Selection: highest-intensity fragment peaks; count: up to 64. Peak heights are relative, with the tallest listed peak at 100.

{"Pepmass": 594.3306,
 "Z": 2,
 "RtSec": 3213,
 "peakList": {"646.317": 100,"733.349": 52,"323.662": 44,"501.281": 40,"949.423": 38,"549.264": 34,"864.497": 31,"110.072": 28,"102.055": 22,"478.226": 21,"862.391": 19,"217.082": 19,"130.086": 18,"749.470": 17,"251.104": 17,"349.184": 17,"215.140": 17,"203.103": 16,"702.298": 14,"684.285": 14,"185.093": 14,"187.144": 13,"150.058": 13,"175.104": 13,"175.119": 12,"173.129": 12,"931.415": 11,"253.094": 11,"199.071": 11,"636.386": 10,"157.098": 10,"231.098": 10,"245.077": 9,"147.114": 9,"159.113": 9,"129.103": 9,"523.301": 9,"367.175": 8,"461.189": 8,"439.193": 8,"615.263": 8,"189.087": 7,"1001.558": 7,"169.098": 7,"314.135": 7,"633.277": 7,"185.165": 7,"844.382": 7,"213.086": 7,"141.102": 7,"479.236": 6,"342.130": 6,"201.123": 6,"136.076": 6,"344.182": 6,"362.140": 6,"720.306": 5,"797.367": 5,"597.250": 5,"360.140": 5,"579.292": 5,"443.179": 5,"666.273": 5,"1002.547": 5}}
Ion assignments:
- 175.12: y1 +R
- 523.30: y3 +YK[Carbamidomethyl]
- 636.39: y4 +I
- 749.47: y5 +L
- 864.50: y6 +D
- 1001.56: y7 +H
- 501.28: y7^2+
- 439.19: b4
- 169.10: b2-18
- 159.11: a2
- 110.07: immonium H
- 136.08: immonium Y
Assignment: SVHDLIYK[Carbamidomethyl]R
Confidence: medium, 75%
Measured neutral mass: 1186.647 Da

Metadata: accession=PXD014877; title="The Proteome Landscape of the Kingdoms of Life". A survey of the proteomes of about 100 taxonomically diverse organisms from all kingdoms of life (bacteria, archaea, protists, fungi, plants, animals), measured with one standardized workflow using a microstructured chromatography column. Eukaryotic digests were split into 8 high-pH reversed-phase fractions, while prokaryotes were measured as single runs. The data are used to compare proteome composition across species and to train peptide property prediction. Cleaved with trypsin. The peptide ions were fragmented by HCD; the mass spectrometer was Q Exactive.